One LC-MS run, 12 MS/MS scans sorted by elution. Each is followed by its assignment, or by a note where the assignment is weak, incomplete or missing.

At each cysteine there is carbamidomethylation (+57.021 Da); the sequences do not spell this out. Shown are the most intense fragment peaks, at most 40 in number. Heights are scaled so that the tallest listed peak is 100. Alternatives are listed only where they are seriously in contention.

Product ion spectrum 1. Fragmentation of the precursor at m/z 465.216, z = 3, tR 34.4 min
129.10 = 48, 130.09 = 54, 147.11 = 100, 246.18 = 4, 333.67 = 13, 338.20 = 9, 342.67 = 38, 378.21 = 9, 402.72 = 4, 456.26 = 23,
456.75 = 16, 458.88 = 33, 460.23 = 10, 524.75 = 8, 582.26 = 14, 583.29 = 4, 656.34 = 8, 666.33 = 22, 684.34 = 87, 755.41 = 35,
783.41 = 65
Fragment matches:
- y6(2+), 338.20
- y7(2+) +E, 402.72
- y8(2+) +D, 460.23
- y9(2+) +E, 524.75
- y10(2+) +D, 582.26
- precursor-H2O(3+), 458.88
Match: QTDEDESRSIGR as its M+1 isotope
Confidence: very likely, 90%
PTMs: none

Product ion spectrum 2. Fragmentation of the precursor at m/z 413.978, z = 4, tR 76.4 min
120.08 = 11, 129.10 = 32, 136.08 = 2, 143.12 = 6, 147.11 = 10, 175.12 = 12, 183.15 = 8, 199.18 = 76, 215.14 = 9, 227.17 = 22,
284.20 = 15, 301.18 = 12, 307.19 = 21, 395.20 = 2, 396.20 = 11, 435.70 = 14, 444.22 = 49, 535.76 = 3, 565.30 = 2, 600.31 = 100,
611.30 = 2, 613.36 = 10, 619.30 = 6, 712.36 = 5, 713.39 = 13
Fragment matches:
- y1 +K, 147.11
- y3 +PG, 301.18
- y10(2+), 535.76
- y11(3+) +I, 395.20
- b2 +LI, 227.17
- y1-H2O, 129.10
- a2, 199.18
Match: LIELIAEHHASHPGK as its M+1 isotope
Confidence: likely, 80%

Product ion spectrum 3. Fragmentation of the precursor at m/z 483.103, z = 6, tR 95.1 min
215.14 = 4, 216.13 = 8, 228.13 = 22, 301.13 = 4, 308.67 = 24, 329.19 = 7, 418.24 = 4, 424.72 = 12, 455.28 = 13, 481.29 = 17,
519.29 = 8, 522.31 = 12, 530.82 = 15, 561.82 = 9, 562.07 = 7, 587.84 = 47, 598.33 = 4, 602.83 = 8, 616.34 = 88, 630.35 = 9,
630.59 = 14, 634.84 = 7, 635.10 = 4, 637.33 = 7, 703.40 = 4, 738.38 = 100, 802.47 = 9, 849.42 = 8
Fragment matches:
- y4, 418.24
- y5 +T, 519.29
- y6 +P, 616.34
- y6(2+), 308.67
- y12(2+), 630.35
- y3-H2O, 329.19
- y6-H2O, 598.33
- a3, 216.13
Match: TAALEYHAQPRPGKLSVELSKPTATAR as its M+1 isotope
Confidence: toss-up, 60%

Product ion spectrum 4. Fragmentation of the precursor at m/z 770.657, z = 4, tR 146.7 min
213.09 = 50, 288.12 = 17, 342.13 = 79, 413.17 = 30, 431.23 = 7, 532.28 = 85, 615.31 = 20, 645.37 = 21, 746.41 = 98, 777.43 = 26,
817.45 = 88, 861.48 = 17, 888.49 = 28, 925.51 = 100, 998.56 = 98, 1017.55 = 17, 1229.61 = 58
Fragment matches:
- y3 +QQR, 431.23
- y4 +T, 532.28
- y5 +L, 645.37
- y6 +T, 746.41
- y7 +A, 817.45
- y8 +A, 888.49
- y9 +E, 1017.55
- y11 +PD, 1229.61
- y11(2+), 615.31
- b3 +TAD, 288.12
- b15(2+), 777.43
- b17(2+) +PA, 861.48
- b18(2+) +Q, 925.51
- int(PD), 213.09
- int(PDE), 342.13
- int(PDEA), 413.17
Match: TADVGKLDDQLKVIGPAQPDEAATLTQQR as its M+1 isotope
Confidence: very likely, 90%
PTMs: none

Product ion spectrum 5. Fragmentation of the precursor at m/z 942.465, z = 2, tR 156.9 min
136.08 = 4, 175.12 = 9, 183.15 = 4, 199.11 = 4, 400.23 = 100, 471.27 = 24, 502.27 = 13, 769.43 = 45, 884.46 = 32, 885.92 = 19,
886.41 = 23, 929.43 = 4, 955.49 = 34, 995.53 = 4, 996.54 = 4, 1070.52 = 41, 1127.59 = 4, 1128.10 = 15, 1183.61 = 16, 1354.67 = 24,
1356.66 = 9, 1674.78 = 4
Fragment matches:
- y1 +R, 175.12
- y4 +PGA, 400.23
- y5 +A, 471.27
- y8 +GQL, 769.43
- y9 +N(deam), 884.46
- y10 +A, 955.49
- y11 +D, 1070.52
- y12 +L, 1183.61
- y14 +GN, 1354.67
- y18(2+), 885.92
- b9, 929.43
- a2, 183.15
Match: LPDGFGNLDAN(deam)GQLAPGAR
Confidence: near certain, 99%
PTMs: deamidation on N11

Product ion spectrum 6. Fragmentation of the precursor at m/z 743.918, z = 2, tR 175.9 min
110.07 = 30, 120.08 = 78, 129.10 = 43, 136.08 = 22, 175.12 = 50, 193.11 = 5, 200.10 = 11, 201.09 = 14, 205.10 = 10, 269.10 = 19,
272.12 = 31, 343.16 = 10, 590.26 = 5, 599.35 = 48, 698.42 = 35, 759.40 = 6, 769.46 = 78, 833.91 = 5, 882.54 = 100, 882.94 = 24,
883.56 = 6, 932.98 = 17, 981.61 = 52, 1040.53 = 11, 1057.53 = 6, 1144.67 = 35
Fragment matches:
- y1 +R, 175.12
- y5, 599.35
- y6 +V, 698.42
- y7 +A, 769.46
- y8 +L, 882.54
- y9 +V, 981.61
- y10 +Y, 1144.67
- b2 +AQ(deam), 201.09
- b3 +A, 272.12
- b4 +A, 343.16
- immonium Y, 136.08
Match: AQ(deam)AAYVLAVPVIDR
Confidence: near certain, 99%
PTMs: deamidation on Q2

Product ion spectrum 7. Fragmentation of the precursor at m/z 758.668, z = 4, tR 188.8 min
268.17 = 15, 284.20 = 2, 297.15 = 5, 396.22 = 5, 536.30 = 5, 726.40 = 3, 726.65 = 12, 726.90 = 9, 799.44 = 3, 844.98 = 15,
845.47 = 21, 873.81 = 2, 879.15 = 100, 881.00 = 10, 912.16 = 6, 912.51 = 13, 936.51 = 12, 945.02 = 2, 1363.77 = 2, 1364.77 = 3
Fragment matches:
- y7, 799.44
- y10(2+) +SGK, 536.30
- y24(3+), 879.15
- y25(3+) +V, 912.16
- y27(4+) +PA, 726.40
- b4, 297.15
- b5 +V, 396.22
- int(PAV), 268.17
- y27(4+) 13C, 726.65
- y27(4+) 13C2, 726.90
Match: GAPAVPANFLRPIIQADLDSGKHSSIVTR as its M+1 isotope
Confidence: toss-up, 60%

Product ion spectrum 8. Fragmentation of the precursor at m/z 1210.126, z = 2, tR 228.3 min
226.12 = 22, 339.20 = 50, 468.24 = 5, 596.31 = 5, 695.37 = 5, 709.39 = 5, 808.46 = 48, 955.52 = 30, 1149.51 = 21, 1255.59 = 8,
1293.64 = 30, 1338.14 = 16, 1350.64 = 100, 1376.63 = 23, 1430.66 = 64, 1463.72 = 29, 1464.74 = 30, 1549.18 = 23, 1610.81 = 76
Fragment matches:
- y12, 1293.64
- y13 +G, 1350.64
- y14 +I, 1463.72
- y15 +F, 1610.81
- b3 +LPQ, 339.20
- b6 +IEQ, 709.39
- b7 +V, 808.46
- b8 +F, 955.52
- int(PQ), 226.12
- int(PQIE), 468.24
- int(PQIEQ), 596.31
- y14 13C, 1464.74
Match: LPQIEQVFIGGEGLSDQEFAIK as its M+1 isotope
Confidence: very likely, 90%
PTMs: none

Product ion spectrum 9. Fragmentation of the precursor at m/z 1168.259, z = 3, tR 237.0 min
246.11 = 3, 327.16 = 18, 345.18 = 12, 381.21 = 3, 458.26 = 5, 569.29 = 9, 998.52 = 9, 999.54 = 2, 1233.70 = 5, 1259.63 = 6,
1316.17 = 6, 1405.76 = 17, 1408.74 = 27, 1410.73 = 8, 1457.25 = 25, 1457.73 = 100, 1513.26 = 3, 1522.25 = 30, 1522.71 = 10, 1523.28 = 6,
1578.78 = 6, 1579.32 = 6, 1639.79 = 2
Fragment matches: -
Match: unidentified

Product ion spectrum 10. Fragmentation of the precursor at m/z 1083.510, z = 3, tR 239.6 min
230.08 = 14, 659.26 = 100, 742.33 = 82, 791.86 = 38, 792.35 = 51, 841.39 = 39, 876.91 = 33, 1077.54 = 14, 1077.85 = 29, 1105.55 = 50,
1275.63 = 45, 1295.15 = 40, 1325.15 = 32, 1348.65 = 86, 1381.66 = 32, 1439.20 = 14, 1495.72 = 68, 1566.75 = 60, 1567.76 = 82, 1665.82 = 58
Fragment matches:
- y10, 1105.55
- y12 +GW, 1348.65
- y13 +F, 1495.72
- y14 +A, 1566.75
- y15 +V, 1665.82
- y23(2+), 1295.15
- b2 +ND, 230.08
- b6, 659.26
- b13(2+), 742.33
- b14(2+) +V, 791.86
- b15(2+) +V, 841.39
- b16(2+) +A, 876.91
- y14 13C, 1567.76
Match: NDEKGDPFINESHVVAFGWGTAEQLVEMK as its M+1 isotope
Confidence: very likely, 90%
PTMs: none

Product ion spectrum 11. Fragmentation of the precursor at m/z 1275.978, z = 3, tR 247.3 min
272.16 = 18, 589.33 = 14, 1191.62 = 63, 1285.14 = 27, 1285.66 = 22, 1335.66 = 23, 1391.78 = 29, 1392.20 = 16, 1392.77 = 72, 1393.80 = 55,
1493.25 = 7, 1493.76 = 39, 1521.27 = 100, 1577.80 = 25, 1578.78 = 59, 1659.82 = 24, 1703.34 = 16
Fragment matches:
- y5, 589.33
- y21(2+), 1191.62
- y27(2+), 1521.27
- y28(2+) +I, 1577.80
- b3 +TVA, 272.16
Match: TVAFSYIGSDITWPIYWHGALGQAKQDLDETALR as its M+3 isotope
Confidence: toss-up, 55%

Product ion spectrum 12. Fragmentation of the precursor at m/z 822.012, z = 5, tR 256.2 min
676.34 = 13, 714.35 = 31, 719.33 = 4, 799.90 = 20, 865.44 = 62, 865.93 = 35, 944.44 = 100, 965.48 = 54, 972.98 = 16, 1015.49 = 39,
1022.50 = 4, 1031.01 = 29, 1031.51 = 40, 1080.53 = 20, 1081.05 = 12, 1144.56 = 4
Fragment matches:
- y6, 719.33
- y8 +PQ, 944.44
- y9 +A, 1015.49
- y14(2+), 799.90
- y15(2+) +M, 865.44
- y17(2+) +TV, 965.48
- y18(2+) +M, 1031.01
- y19(2+) +V, 1080.53
- y20(2+) +Q, 1144.56
- b18(2+), 972.98
- b19(2+) +V, 1022.50
- y18(2+) 13C, 1031.51
Match: QASTDVGQFHKFNTAIAQVMTVMNVLEKAPQATEQDR as its M+2 isotope
Confidence: very likely, 90%
PTMs: none

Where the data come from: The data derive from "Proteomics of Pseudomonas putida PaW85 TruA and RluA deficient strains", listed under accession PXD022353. Source species: Pseudomonas putida KT2440. Experimental condition: strain: PaW85 (KT2440 isogenic); material: whole cells; genotype: truA deletion; medium: M9 glucose + casamino acids; time: mid-log phase. Cleavage enzyme: trypsin. For these measurements the instrument was LTQ Orbitrap XL.